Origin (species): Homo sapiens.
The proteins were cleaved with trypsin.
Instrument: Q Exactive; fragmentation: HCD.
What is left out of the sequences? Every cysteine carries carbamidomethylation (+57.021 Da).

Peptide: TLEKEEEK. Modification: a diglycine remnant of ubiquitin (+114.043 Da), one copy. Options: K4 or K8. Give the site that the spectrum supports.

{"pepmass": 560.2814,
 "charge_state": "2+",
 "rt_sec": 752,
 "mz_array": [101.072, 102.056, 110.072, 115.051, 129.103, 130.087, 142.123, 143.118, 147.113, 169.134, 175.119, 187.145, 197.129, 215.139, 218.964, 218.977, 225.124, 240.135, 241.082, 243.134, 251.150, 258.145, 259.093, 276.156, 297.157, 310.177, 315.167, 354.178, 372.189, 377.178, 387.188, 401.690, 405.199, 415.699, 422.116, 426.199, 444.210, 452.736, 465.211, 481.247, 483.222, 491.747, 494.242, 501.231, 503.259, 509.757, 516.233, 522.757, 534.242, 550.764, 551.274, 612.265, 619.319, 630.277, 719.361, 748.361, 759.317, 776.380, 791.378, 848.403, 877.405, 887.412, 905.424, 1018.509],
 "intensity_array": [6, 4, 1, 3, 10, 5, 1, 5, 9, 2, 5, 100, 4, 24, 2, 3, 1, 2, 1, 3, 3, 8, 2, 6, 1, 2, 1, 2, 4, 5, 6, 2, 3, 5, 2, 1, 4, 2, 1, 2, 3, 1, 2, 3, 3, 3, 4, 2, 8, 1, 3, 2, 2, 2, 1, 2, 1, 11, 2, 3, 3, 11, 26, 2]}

Evidence: y1 at 147.113, y2 at 276.156 and y4 at 534.242. Fits K4. Does not fit K8. The peptide is TLEK(+114.04)EEEK, with the modification on K4.

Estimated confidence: 99%
Labelled peaks: {"102.056": "imm. E", "129.103": "y1-H2O", "130.087": "y1-NH3", "147.113": "y1", "187.145": "a2", "197.129": "b2-H2O", "215.139": "b2", "225.124": "int LE-H2O", "241.082": "int EE-H2O", "243.134": "int LE", "258.145": "y2-H2O", "259.093": "int EE", "276.156": "y2", "354.178": "int EK(+114.04)-H2O", "372.189": "int EK(+114.04)", "387.188": "y3-H2O", "405.199": "y3", "444.210": "y6-H2O++", "483.222": "int EK(+114.04)E-H2O", "501.231": "int EK(+114.04)E", "509.757": "y7++", "516.233": "y4-H2O", "534.242": "y4", "551.274": "prec-H2O++", "630.277": "int EK(+114.04)EE", "776.380": "y5", "887.412": "y6-H2O", "905.424": "y6", "1018.509": "y7"}